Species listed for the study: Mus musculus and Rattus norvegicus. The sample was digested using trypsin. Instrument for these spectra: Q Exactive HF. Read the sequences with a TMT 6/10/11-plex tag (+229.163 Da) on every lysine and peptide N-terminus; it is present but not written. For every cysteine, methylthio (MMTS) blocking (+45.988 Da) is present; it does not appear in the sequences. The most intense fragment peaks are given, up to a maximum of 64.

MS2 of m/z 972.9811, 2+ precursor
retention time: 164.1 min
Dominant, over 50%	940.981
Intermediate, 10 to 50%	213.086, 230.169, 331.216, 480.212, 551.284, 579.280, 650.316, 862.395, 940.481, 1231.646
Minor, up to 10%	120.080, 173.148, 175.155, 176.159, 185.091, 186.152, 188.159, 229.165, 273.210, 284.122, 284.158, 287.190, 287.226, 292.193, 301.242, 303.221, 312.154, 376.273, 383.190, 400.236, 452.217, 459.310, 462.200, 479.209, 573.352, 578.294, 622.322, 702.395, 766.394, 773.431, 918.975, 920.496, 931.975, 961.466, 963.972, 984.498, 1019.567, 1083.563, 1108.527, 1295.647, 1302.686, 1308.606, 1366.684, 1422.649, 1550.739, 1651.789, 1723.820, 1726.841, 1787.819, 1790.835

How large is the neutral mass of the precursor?
The neutral mass is 1943.948 Da, from (m/z − 1.00728) × 2.

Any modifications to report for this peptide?
Yes, this peptide carries oxidation on M12.

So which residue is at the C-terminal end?
K, lysine.

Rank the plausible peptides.
TCVAPDVFAENM[Oxidation]K
Estimated confidence: 99%

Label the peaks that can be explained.
imm F at 120.080; tag ion at 230.169; internal APD at 284.122; a1 at 303.221; internal PDV at 312.154; b1 at 331.216; y1 at 376.273; internal VAPD at 383.190; a2 at 452.217; y2-CH4SO at 459.310; b2-H2O at 462.200; b2 at 480.212; a3 at 551.284; y3-CH4SO at 573.352; b3 at 579.280; a4 at 622.322; b4 at 650.316; y4-CH4SO at 702.395; y4 at 766.394; y5-CH4SO at 773.431; b6 at 862.395; y6-CH4SO at 920.496; parent-CH4SO++ at 940.981; b7 at 961.466; parent-H2O++ at 963.972; y6 at 984.498; y7-CH4SO at 1019.567; y7 at 1083.563; b8 at 1108.527; y9-CH4SO at 1231.646; y9 at 1295.647; y10-CH4SO at 1302.686; b10 at 1308.606; y10 at 1366.684; b11 at 1422.649; y12-CH4SO at 1550.739

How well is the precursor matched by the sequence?
A theoretical m/z of 972.9853 puts the error at -4.3 ppm.